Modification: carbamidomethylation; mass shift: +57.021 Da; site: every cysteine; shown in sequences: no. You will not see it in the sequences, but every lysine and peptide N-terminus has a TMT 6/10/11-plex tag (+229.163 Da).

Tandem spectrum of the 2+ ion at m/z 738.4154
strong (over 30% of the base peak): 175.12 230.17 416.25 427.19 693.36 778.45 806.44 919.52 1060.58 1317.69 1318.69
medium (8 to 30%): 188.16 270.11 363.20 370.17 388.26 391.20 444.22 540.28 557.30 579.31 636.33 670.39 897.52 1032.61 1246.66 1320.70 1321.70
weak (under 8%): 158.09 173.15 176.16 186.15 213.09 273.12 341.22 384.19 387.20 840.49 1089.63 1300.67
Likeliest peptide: WYGGILLGPDR
Estimated probability: 0.99
Modifications: only the fixed ones | Chemical formula: C67[13C]4H107N16[15N]O17 | Monoisotopic mass: 1474.8135 Da | Precursor mass error: +1.8 ppm | Bond coverage: 9 of 10 | Protein match: Protein IMPACT (Impact, Q5GFD9) | Position in protein: 265-275 | Species: Rattus norvegicus | Stretches of unproven order: P9-D10
Fragment matches: 175.12 y1 | 387.20 y3 | 444.22 y4 | 557.30 y5 | 670.39 y6 | 840.49 y8 | 897.52 y9 | 1060.58 y10 | 416.25 b1 | 579.31 b2 | 636.33 b3 | 693.36 b4 | 806.44 b5 | 919.52 b6 | 1032.61 b7 | 1089.63 b8 | 158.09 y1-NH3 | 273.12 y2-NH3 | 370.17 y3-NH3 | 427.19 y4-NH3 | 540.28 y5-NH3 | 388.26 a1 | 778.45 a5 | 213.09 internal PD | 270.11 internal GPD | 341.22 internal GGIL | 391.20 internal YGGI | 230.17 cleaved tag

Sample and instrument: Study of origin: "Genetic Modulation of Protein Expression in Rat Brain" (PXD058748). The sample analysed here came from Rattus norvegicus. Proteolysis: trypsin. The instrument was Orbitrap Fusion, and the fragmentation method was HCD.